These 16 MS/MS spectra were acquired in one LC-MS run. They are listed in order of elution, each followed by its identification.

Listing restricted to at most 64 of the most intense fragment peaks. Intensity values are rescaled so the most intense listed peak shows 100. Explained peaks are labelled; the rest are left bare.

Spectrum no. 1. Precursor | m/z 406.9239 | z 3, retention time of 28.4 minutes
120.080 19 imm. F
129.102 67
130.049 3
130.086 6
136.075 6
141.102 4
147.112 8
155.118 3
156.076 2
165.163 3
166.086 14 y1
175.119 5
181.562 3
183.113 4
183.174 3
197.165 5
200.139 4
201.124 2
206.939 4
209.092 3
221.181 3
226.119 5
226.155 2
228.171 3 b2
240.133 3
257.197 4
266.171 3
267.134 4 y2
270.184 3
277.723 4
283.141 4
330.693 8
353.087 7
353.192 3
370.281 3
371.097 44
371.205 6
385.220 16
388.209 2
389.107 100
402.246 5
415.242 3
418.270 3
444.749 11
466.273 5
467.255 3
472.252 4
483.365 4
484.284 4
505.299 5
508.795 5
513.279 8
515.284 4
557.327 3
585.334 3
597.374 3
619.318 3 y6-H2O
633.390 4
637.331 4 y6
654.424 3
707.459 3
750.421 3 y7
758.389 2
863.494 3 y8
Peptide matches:
#1 VKKILGNKATF 90%

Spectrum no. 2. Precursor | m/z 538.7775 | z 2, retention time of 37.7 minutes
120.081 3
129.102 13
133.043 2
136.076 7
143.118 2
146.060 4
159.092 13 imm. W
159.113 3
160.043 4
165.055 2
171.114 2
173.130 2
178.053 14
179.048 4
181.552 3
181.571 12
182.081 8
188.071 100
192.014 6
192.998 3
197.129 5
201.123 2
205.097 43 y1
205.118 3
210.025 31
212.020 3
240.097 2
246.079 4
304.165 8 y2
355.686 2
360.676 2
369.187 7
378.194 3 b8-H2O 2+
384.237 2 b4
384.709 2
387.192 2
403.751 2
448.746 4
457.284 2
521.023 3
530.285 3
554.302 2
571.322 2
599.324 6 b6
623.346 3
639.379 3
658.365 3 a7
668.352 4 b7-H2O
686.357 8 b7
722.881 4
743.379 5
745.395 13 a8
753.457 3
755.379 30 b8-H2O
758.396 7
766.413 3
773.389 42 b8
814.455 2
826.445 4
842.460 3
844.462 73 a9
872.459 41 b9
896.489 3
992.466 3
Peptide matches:
#1 GARVTNSSVW 99%

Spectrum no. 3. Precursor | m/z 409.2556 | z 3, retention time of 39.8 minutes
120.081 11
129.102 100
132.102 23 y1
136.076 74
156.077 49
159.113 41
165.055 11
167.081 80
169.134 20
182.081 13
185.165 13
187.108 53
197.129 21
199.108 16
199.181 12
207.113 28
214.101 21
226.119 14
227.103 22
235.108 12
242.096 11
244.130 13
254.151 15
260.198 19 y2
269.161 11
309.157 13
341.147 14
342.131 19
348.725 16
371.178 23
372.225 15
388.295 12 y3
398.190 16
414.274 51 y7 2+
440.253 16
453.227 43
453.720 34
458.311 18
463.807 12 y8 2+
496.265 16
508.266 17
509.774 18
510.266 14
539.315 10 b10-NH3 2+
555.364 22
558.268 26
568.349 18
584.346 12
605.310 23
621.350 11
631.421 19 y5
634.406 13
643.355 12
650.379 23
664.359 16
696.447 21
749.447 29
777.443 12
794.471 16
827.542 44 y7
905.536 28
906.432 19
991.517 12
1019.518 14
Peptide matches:
#1 [+42.0106]-ASVVPVKDKKL 90%

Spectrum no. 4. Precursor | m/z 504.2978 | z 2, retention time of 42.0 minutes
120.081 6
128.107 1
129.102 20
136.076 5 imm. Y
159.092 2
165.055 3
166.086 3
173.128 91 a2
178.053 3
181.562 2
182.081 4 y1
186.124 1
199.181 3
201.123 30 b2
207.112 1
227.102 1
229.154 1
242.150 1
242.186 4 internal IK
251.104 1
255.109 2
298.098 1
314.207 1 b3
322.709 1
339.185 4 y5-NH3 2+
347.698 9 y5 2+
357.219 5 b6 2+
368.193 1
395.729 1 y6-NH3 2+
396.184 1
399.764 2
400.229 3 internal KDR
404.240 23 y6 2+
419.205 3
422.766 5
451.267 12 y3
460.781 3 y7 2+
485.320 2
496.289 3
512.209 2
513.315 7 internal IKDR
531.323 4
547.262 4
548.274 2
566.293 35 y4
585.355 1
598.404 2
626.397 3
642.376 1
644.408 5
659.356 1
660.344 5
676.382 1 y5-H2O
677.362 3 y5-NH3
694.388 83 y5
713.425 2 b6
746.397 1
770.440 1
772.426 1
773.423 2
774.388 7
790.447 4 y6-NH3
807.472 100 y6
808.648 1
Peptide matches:
#1 SIIKDRLY 99%

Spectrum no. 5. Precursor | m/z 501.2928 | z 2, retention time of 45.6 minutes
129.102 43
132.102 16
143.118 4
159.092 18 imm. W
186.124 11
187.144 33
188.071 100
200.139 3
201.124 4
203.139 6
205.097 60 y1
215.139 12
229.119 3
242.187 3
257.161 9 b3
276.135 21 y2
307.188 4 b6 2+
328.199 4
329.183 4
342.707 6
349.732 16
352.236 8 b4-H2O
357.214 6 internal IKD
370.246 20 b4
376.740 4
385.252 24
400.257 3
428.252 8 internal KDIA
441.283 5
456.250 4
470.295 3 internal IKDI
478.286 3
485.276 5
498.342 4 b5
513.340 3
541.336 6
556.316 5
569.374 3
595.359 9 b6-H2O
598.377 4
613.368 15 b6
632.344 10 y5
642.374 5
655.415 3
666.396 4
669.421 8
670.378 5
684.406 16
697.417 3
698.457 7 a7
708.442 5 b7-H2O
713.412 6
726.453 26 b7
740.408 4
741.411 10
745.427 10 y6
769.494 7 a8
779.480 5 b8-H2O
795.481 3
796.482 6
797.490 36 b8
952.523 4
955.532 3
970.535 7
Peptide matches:
#1 AGKIKDIAW 99%

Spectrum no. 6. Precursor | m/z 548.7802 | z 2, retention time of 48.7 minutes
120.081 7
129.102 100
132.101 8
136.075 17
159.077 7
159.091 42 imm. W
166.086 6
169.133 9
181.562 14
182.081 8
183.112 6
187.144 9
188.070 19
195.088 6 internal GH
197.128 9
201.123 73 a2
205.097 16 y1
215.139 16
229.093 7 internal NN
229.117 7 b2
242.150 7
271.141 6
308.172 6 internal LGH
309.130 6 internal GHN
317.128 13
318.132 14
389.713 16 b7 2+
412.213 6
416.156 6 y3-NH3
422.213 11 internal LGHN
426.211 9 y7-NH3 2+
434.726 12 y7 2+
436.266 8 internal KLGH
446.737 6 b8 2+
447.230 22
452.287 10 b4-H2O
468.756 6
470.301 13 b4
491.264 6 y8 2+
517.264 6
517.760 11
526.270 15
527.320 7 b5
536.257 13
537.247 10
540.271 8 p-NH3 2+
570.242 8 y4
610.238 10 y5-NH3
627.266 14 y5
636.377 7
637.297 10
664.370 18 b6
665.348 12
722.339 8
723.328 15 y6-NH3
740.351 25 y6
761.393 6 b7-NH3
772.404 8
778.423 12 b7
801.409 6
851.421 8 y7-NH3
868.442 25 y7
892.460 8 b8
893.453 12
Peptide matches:
#1 DLKLGHNNW 99%

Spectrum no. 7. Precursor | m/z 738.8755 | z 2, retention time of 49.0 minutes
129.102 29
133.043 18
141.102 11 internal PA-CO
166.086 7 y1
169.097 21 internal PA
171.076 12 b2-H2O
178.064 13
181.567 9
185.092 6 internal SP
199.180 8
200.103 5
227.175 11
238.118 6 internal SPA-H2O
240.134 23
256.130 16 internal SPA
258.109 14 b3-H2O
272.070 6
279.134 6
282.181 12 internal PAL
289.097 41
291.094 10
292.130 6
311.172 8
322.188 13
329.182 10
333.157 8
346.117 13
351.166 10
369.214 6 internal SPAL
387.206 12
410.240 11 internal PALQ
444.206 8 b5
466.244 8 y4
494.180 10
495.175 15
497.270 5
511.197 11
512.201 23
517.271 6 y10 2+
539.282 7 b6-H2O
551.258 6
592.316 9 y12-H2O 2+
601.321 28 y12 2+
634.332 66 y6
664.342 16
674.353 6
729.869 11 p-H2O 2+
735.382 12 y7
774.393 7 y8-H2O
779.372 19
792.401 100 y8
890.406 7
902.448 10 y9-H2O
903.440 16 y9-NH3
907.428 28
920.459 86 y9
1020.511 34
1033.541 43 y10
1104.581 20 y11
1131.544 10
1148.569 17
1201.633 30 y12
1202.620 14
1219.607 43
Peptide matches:
#1 STSPALQGTPASRGF 99%

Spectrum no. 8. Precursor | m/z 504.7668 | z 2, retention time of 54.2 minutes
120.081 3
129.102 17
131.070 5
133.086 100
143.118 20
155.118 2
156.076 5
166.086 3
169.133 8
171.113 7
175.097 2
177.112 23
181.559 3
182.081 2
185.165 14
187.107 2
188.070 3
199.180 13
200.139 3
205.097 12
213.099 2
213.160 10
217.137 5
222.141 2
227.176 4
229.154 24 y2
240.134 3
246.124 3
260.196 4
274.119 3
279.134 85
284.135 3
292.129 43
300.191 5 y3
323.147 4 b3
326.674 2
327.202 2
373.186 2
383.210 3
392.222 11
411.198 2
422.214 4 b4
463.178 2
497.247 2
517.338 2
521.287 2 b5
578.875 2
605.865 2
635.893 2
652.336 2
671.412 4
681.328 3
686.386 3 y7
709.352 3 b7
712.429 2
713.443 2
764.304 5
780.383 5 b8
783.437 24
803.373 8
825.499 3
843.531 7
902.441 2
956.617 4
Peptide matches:
#1 GQHVVGMAPL 90%
Further peaks fit a co-eluting peptide: AVADAKLGGVIKEKL (3+), giving b2 171.113, y2 260.196, y4 517.338, b9 783.437, y8 843.531, y9 956.617

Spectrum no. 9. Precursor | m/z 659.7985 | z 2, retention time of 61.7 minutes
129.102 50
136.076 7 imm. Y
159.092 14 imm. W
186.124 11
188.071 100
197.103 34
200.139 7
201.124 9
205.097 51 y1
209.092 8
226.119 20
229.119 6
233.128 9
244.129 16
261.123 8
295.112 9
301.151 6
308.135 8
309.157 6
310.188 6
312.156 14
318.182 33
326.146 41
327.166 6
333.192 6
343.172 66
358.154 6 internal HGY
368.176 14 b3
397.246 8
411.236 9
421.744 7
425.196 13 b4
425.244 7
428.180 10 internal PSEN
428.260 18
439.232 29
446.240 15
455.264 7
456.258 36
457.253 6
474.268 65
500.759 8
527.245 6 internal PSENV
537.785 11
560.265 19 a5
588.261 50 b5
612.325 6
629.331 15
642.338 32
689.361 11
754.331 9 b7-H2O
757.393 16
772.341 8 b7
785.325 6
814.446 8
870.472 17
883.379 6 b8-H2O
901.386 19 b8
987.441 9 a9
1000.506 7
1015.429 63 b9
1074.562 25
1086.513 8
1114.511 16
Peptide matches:
#1 MVHGYPSENVW 99%

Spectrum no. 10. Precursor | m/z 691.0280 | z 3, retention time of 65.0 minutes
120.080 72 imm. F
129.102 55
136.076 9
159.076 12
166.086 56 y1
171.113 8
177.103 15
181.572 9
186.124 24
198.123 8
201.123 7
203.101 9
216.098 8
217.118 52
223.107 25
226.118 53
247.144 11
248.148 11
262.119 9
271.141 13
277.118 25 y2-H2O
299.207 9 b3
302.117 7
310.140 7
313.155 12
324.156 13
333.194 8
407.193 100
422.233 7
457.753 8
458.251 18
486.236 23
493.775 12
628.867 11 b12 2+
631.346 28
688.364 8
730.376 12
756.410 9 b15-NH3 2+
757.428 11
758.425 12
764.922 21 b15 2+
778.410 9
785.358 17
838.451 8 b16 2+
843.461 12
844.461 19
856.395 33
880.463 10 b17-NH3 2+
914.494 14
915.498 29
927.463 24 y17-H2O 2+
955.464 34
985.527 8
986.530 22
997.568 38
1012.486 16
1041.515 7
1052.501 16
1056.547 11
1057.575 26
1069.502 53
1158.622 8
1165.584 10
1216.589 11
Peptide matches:
#1 KAVSAKSKEDLVSQGFTEF 90%

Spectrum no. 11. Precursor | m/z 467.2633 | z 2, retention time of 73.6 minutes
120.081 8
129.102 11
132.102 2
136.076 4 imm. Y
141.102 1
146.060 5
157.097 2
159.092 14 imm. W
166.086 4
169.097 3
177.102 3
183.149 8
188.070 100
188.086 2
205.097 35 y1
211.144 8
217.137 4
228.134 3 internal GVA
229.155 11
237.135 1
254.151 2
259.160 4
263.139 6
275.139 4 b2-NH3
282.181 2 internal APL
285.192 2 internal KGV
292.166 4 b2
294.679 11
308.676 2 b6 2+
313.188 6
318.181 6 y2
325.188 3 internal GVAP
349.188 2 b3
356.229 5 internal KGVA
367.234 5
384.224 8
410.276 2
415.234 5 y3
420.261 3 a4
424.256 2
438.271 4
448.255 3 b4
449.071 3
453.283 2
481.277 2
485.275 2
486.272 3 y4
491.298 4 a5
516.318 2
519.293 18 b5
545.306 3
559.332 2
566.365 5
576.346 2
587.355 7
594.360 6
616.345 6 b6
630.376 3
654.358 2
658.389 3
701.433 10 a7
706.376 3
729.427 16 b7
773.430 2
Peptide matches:
#1 YKGVAPLW 99%

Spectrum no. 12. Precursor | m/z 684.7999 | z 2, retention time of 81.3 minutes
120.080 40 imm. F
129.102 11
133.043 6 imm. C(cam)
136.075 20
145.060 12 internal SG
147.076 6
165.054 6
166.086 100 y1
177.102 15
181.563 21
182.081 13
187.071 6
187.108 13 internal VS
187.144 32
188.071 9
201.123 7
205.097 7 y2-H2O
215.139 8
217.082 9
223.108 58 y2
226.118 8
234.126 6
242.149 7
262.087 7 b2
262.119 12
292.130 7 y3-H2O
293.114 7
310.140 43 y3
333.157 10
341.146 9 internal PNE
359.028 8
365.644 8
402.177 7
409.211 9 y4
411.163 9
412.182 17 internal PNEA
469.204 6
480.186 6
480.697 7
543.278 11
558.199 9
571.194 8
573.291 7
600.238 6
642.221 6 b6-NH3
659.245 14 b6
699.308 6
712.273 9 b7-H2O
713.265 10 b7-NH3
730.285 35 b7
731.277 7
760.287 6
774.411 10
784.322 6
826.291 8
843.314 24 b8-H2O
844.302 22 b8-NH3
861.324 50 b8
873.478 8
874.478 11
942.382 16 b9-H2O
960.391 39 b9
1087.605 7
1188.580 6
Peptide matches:
#1 TC[+57.0215]GPNEAMVVSGF 99%

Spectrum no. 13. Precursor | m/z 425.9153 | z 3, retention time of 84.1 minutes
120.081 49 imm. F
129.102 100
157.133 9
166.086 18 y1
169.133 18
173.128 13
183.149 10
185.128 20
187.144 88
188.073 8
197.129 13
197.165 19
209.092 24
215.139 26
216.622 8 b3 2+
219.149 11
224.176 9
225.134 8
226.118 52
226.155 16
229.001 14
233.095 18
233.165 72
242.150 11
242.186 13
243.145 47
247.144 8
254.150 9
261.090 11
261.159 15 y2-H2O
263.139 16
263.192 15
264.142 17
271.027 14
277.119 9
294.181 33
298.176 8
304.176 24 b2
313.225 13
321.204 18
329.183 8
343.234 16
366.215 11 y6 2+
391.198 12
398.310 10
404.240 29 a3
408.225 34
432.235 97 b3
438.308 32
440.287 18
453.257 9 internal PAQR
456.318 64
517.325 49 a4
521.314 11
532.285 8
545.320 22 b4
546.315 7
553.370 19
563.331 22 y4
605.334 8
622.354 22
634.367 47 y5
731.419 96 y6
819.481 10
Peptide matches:
#1 RFQIPAQRLF 99%
Further peaks fit a co-eluting peptide: TLKLPVTINKF (3+), giving b2 215.139, y2 294.181, b3 343.234, y3 408.225, b4 456.318, b5 553.370, y5 622.354

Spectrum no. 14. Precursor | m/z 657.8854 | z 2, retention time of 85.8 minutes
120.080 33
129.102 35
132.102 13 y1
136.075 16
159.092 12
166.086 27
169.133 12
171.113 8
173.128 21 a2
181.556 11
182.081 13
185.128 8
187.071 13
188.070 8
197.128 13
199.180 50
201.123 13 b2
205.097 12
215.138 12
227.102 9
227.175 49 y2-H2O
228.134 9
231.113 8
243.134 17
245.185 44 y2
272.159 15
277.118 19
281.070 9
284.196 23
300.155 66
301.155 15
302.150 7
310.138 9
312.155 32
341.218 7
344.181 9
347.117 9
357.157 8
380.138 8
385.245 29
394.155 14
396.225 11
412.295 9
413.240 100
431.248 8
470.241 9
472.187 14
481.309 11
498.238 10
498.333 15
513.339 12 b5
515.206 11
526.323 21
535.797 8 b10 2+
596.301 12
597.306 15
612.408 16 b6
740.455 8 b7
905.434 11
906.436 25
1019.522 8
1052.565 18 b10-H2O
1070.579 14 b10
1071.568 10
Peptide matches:
#1 SIKALVQNDTLL 90%

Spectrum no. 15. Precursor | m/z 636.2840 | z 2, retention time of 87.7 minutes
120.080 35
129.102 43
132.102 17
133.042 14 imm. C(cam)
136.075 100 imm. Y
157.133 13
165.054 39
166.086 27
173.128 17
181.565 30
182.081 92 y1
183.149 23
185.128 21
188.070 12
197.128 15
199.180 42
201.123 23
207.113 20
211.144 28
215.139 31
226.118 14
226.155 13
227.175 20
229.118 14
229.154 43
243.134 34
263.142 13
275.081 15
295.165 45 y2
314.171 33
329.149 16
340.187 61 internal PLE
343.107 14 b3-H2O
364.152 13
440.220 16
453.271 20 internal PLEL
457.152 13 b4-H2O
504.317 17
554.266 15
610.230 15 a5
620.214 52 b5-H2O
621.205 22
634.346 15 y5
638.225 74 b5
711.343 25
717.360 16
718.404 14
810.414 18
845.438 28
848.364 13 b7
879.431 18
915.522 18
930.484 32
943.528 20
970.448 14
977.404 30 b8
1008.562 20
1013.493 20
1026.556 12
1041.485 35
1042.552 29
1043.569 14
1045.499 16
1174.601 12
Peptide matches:
#1 EAC[+57.0215]NYPLELY 90%

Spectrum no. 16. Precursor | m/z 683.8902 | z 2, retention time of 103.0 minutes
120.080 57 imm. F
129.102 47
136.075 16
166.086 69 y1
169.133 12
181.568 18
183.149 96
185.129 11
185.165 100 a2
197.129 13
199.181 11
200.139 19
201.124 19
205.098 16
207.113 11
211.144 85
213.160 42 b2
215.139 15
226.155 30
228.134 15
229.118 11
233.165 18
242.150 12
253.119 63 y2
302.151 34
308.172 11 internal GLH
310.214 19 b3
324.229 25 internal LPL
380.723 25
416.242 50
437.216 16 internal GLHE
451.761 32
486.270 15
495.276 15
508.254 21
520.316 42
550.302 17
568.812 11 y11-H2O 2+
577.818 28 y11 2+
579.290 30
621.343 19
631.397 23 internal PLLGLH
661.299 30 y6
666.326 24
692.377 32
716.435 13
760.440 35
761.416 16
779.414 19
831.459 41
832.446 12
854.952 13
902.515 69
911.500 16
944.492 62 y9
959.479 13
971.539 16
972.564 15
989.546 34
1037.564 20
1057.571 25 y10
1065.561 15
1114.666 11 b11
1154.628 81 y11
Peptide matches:
#1 VLPLLGLHEAASF 99%

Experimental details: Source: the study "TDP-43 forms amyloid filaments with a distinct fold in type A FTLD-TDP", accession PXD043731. The sample derives from Homo sapiens. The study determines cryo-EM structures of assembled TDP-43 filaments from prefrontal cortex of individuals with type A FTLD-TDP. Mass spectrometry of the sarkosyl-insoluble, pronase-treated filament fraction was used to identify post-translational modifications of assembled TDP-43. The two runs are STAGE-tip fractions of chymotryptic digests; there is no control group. Proteins were subjected to digestion with chymotrypsin. Note that the data were acquired on Orbitrap Eclipse with HCD fragmentation.